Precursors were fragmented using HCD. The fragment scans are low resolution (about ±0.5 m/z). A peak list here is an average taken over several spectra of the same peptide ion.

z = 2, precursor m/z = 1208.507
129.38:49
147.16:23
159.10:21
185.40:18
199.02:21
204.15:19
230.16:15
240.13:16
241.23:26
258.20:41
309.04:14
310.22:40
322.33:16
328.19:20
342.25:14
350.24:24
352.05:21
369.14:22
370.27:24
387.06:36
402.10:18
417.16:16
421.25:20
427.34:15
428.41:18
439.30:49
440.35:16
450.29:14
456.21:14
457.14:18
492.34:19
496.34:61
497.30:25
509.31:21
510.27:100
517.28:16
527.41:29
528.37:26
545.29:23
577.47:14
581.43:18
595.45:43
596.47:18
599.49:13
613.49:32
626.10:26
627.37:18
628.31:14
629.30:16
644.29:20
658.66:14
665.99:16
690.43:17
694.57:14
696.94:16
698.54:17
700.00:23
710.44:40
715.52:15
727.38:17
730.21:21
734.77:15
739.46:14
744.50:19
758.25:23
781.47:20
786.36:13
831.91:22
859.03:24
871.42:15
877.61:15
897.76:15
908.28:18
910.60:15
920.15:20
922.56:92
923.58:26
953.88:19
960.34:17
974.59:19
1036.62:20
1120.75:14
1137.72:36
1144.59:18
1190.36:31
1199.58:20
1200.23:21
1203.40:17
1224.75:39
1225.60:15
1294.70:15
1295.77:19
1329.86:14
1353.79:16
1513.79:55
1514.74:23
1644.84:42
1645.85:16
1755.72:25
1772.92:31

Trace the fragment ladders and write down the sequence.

Charge 2+ and m/z 1208.507 put the neutral mass of the precursor at 2414.999 Da.

y ladder, read from the C-terminal end, beginning with water plus a proton (19.018):
y1 147.16: +128.14 = K/Q
y2 310.22: +163.06 = Y
y3 496.34: +186.12 = W
y4 595.45: +99.11 = V
y5 710.44: +114.99 = D
y7 922.56: +212.12 = perhaps D + P, or L/I + V (order unknown)
y8 1036.62: +114.06 = N
y9 1137.72: +101.10 = T
y10 1224.75: +87.03 = S
y11 1353.79: +129.04 = E
y? 1513.79: +160.00 = perhaps C + G (order unknown)
y? 1644.84: +131.05 = M
y? 1772.92: +128.08 = K/Q
Step from the final y ion to the whole peptide (MH+): 643.09 = residues not identified by this step

We read the b series from the N-terminus, starting from a proton (1.007):
b2 258.20: +257.19 = perhaps A + W, or E + K/Q, or R + T (order unknown)
b3 387.06: +128.86 = E
b5 545.29: +158.23 = perhaps A + S, or G + T (order unknown)
b6 644.29: +99.00 = V

So far the sequence reads [257.19 Da]E[158.23 Da]V(K/Q)M[160.00 Da]ESTN[212.12 Da]DVWY(K/Q), with masses in place of the unread parts.

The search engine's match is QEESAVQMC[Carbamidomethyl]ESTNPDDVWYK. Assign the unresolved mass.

QE weighs 257.101, for the gap of 257.19.
SA weighs 158.069, for the gap of 158.23.
C[Carbamidomethyl] weighs 160.031, for the gap of 160.00.
PD weighs 212.080, for the gap of 212.12.
Whole peptide: calculated 2414.999 Da, measured 2414.999.

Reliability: near certain
Annotation:
  922.56 y7
  496.34 y3
  1513.79 y12
  129.38 y1-H2O
  595.45 y4
  1644.84 y13
  258.20 b2
  710.44 y5
  310.22 y2
  1224.75 y10
  387.06 b3
  1137.72 y9
  1772.92 y14
  527.41 b5-H2O
  923.58 y7 M+1
  241.23 b2-NH3
  497.30 y3 M+1
  370.27 b3-NH3
  545.29 b5
  1514.74 y12 M+1
  147.16 y1
  369.14 b3-H2O
  159.10 immonium W
  1199.58 precursor-H2O²⁺
  644.29 b6
  1036.62 y8
  744.50 a7
  627.37 b6-NH3
  457.14 b4-NH3
  596.47 y4 M+1
  1144.59 y19²⁺
  1353.79 y11
  517.28 a5
  240.13 b2-H2O
  1645.85 y13 M+1
  1225.60 y10 M+1
  230.16 a2
  456.21 b4-H2O
  577.47 y4-H2O